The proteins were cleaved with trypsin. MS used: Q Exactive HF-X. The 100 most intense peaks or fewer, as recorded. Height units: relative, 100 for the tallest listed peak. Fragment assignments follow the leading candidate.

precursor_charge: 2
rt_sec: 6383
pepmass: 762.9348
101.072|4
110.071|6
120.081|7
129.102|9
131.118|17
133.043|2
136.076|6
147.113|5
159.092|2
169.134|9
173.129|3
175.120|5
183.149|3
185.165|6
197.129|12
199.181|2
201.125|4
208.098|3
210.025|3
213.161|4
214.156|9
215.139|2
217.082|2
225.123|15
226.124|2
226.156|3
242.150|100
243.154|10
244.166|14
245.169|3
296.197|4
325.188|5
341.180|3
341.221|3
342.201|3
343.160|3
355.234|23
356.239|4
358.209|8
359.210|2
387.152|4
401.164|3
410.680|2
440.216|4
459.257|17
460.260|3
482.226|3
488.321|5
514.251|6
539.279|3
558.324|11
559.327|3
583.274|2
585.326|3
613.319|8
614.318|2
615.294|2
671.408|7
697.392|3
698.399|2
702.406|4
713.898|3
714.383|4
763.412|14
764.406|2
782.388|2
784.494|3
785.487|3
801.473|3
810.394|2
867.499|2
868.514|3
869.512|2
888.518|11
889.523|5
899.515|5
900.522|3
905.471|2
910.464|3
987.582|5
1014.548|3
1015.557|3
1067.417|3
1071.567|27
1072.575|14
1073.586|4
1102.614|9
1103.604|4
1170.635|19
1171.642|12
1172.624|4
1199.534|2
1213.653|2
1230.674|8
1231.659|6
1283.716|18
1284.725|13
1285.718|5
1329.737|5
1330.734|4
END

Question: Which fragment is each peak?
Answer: 101.072 immonium Q, 129.102 y1-H2O, 147.113 y1, 173.129 internal VT-CO, 185.165 internal IV-CO, 201.125 internal VT, 213.161 internal IV, 214.156 a2, 225.123 b2-NH3, 226.124 b2-NH3 isotope, 226.156 y2-H2O, 242.150 b2, 243.154 b2 isotope, 244.166 y2, 245.169 y2 isotope, 341.180 y3-NH3, 341.221 internal QIV, 342.201 internal DLL, 355.234 b3, 356.239 b3 isotope, 358.209 y3, 359.210 y3 isotope, 387.152 internal VGDD, 401.164 internal GDDL, 459.257 y4, 460.260 y4 isotope, 558.324 y5, 559.327 y5 isotope, 671.408 y6, 697.392 y13-H2O++, 784.494 y7, 899.515 y8, 900.522 y8 isotope, 1014.548 y9, 1015.557 y9 isotope, 1071.567 y10, 1072.575 y10 isotope, 1073.586 y10 2nd isotope, 1170.635 y11, 1171.642 y11 isotope, 1283.716 y12, 1284.725 y12 isotope, 1285.718 y12 2nd isotope

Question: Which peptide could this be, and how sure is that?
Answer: IQIVGDDLLVTNPK (confident)

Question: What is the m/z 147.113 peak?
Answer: m/z 147.113 corresponds to y1, i.e. the last residue (K), charge 1+.

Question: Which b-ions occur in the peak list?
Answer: b2 and b3.

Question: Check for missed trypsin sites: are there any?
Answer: There are none.

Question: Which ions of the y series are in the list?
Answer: y1, y2, y3, y4, y5, y6, y7, y8, y9, y10, y11 and y12.